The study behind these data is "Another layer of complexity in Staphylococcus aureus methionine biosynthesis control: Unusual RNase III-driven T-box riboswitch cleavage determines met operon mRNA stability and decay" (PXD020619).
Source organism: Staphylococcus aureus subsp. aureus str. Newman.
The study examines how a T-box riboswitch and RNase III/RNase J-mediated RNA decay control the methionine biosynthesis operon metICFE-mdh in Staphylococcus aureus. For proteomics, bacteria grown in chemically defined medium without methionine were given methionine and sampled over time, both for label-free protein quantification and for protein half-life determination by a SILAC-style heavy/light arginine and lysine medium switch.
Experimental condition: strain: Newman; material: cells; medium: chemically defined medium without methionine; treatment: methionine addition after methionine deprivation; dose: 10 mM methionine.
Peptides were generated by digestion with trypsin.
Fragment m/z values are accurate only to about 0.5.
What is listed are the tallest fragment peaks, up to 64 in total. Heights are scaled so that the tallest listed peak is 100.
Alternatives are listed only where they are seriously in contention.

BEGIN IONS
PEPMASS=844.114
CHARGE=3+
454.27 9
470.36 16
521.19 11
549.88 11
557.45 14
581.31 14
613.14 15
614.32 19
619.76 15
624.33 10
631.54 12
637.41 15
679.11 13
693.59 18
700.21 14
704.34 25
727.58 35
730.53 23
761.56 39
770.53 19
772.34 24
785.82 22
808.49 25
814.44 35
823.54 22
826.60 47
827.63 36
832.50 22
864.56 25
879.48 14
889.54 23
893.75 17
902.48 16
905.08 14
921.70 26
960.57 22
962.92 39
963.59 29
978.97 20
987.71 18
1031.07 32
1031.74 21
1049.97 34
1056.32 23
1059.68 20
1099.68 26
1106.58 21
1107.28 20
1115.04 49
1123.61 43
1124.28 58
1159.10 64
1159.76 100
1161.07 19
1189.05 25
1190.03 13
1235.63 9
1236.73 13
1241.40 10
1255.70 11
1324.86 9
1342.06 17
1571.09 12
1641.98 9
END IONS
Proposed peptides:
- NVAPLELALSSGATFVAQGFSSDIK[Label:13C(6)15N(2)] | very high
Molecular formula: C107[13C]6H180N26[15N]2O37
Calculated mass: 2529.3206 Da
Share of listed intensity explained: 32%
Cleavages seen: 14 of 24
Taxon: Staphylococcus aureus
Stretches of unproven order: N1-V2, P4-E6, L7-A8, S10-T14, S22-I24
Annotation: y(23)^2 (1159.10) | y(22)^2 (1123.61) | y(7) (761.56) | b(15)-H2O^2 (727.58) | b(21)^2 (1031.07) | b(9) (921.70) | y(6) (704.34) | b(8) (808.49) | b(24)^2 (1189.05) | y(8) (889.54) | y(9) (960.57) | y(10) (1059.68) | b(20)^2 (987.71) | y(4) (470.36) | b(19)-H2O^2 (905.08) | y(5) (557.45) | b(16) (1571.09) | b(6) (624.33) | b(17) (1641.98) | b(14) (1324.86)